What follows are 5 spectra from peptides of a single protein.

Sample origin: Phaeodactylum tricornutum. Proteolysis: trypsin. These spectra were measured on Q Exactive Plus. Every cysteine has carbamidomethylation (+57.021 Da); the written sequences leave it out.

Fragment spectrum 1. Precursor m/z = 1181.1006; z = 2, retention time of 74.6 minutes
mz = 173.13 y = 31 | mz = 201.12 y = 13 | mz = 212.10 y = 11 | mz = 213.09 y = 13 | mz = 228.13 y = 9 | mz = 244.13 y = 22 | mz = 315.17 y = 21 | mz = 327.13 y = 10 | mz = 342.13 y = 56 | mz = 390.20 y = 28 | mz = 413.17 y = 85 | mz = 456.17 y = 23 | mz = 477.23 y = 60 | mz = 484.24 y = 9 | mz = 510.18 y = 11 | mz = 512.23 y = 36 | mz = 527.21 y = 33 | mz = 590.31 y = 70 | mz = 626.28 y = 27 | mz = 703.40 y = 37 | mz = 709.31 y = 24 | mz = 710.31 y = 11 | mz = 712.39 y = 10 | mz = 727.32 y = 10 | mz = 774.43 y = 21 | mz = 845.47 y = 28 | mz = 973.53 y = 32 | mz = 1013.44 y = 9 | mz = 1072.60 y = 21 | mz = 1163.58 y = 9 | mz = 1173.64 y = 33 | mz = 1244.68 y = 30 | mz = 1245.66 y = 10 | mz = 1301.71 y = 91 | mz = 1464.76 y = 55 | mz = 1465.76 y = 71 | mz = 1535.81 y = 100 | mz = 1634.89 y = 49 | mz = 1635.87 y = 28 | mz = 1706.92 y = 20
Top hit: SINPDEAVAYGATVQAAILSGADK (almost certain)
Fragment matches: 390.20 = y4 | 477.23 = y5 | 590.31 = y6 | 703.40 = y7 | 774.43 = y8 | 845.47 = y9 | 973.53 = y10 | 1072.60 = y11 | 1173.64 = y12 | 1244.68 = y13 | 1301.71 = y14 | 1464.76 = y15 | 1535.81 = y16 | 1634.89 = y17 | 201.12 = b2 | 315.17 = b3 | 727.32 = b7 | 244.13 = y2-H2O | 709.31 = b7-H2O | 710.31 = b7-NH3 | 173.13 = a2 | 212.10 = int. NP | 213.09 = int. PD | 228.13 = int. IN | 327.13 = int. NPD | 342.13 = int. PDE | 413.17 = int. PDEA | 456.17 = int. NPDE | 512.23 = int. PDEAV | 1465.76 = y15 isotope

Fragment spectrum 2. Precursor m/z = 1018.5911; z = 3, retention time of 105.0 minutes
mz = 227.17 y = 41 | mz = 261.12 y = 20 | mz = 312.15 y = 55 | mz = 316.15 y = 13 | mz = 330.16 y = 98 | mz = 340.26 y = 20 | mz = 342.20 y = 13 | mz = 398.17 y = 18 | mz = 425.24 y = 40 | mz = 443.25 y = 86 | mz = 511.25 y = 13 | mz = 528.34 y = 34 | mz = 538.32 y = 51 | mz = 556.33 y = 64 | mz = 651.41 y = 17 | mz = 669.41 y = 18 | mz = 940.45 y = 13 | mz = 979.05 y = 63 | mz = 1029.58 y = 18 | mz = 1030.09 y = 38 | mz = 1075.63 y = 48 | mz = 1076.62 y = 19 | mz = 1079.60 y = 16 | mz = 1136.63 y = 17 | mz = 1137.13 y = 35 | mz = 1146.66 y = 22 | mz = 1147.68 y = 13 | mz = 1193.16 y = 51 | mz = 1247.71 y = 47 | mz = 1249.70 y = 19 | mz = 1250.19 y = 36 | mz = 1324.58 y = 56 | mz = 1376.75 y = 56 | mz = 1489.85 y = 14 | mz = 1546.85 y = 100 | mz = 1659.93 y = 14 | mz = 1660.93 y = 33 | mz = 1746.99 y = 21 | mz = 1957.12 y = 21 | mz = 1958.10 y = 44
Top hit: LSELLLLDVTPLSLGLETAGGVMTTLIKR (almost certain)
Fragment matches: 1075.63 = y10 | 538.32 = y10++ | 1146.66 = y11 | 1247.71 = y12 | 1376.75 = y13 | 1489.85 = y14 | 1546.85 = y15 | 1659.93 = y16 | 1746.99 = y17 | 1957.12 = y19 | 979.05 = y19++ | 1029.58 = y20++ | 1136.63 = y22++ | 1193.16 = y23++ | 1249.70 = y24++ | 330.16 = b3 | 443.25 = b4 | 556.33 = b5 | 669.41 = b6 | 312.15 = b3-H2O | 425.24 = b4-H2O | 651.41 = b6-H2O | 528.34 = a5 | 227.17 = int. LL | 316.15 = int. DVT | 340.26 = int. LLL | 342.20 = int. LLD | 1137.13 = y22++ isotope | 1250.19 = y24++ isotope

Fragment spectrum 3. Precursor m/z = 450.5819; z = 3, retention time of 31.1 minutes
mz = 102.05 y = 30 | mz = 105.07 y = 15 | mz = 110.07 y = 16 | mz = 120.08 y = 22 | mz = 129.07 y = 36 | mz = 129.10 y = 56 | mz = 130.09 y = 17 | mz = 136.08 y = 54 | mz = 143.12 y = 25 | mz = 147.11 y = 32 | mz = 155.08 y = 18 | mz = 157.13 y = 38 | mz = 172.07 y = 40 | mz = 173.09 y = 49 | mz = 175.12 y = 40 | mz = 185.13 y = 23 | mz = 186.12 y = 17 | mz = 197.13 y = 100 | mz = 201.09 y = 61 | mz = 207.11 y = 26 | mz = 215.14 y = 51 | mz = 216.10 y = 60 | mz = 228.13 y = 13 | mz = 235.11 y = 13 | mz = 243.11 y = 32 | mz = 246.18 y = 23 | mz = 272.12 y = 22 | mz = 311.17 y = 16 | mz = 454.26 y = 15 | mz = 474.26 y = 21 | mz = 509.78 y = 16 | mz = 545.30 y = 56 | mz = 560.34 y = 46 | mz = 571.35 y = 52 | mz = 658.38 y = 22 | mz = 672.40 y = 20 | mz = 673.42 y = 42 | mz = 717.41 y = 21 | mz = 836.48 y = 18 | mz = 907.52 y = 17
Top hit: EIAEAYLGKEVK (almost certain)
Fragment matches: 147.11 = y1 | 246.18 = y2 | 560.34 = y5 | 673.42 = y6 | 836.48 = y7 | 907.52 = y8 | 454.26 = y8++ | 129.10 = y1-H2O | 130.09 = y1-NH3 | 509.78 = y9-H2O++ | 545.30 = y10-H2O++ | 102.05 = a1 | 215.14 = a2 | 272.12 = int. AEA | 136.08 = immonium Y

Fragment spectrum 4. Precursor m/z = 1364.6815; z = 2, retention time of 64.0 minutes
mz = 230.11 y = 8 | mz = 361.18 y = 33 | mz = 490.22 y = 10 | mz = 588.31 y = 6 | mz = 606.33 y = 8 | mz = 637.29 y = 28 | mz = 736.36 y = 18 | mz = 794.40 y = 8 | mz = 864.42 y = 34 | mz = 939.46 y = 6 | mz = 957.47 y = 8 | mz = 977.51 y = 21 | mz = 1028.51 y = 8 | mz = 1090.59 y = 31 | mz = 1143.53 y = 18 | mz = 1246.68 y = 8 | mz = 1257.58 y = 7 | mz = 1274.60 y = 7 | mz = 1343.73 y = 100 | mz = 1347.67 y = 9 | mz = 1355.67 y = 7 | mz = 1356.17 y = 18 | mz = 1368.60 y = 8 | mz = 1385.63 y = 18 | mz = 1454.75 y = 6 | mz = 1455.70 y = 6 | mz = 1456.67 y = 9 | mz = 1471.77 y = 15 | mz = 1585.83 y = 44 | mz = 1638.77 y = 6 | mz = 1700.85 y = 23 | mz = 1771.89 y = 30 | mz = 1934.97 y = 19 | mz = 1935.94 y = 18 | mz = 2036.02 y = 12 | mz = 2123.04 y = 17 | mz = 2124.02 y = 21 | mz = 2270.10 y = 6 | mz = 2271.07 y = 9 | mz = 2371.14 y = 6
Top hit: KTQTFSTYADNQPGVLIQVFEGER (almost certain)
Fragment matches: 361.18 = y3 | 490.22 = y4 | 637.29 = y5 | 736.36 = y6 | 864.42 = y7 | 977.51 = y8 | 1090.59 = y9 | 1246.68 = y11 | 1343.73 = y12 | 1471.77 = y13 | 1585.83 = y14 | 1700.85 = y15 | 1771.89 = y16 | 1934.97 = y17 | 2036.02 = y18 | 2123.04 = y19 | 2270.10 = y20 | 2371.14 = y21 | 606.33 = b5 | 794.40 = b7 | 957.47 = b8 | 1028.51 = b9 | 1143.53 = b10 | 1257.58 = b11 | 1385.63 = b12 | 1638.77 = b15 | 1454.75 = y13-NH3 | 588.31 = b5-H2O | 939.46 = b8-H2O | 1368.60 = b12-NH3 | 1355.67 = prec-H2O++ | 1356.17 = prec-NH3++ | 230.11 = int. TQ

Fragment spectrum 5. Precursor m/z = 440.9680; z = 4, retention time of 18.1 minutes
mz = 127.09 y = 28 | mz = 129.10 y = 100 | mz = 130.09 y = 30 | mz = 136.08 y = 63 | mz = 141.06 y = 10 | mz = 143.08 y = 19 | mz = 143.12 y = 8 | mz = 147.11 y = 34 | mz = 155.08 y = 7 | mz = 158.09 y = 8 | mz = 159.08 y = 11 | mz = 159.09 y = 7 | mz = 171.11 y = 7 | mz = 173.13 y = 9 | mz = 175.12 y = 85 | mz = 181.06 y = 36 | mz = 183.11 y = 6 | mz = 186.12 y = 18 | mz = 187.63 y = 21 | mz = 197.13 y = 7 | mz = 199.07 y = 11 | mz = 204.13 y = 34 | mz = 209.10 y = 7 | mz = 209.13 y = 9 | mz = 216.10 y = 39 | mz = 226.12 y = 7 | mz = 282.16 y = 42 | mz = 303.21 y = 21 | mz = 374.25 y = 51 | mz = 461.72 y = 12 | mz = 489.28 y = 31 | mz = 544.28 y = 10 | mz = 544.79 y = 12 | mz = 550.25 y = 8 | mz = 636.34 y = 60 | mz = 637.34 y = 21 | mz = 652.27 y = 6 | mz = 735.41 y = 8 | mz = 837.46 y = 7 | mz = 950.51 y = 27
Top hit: SQAAMNAHNTVFDAKR (almost certain)
Fragment matches: 175.12 = y1 | 374.25 = y3 | 187.63 = y3++ | 489.28 = y4 | 636.34 = y5 | 735.41 = y6 | 950.51 = y8 | 544.28 = y9++ | 216.10 = b2 | 158.09 = y1-NH3 | 199.07 = b2-NH3

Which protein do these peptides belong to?
Protein heat shock protein Hsp70 (HSP70A, B7FQ84).

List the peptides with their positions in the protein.
SQAAMNAHNTVFDAKR (58-73), EIAEAYLGKEVK (131-142), SINPDEAVAYGATVQAAILSGADK (363-386), LSELLLLDVTPLSLGLETAGGVMTTLIKR (390-418), KTQTFSTYADNQPGVLIQVFEGER (426-449).

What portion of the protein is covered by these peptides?
That is 105 of 653 residues, so 16%.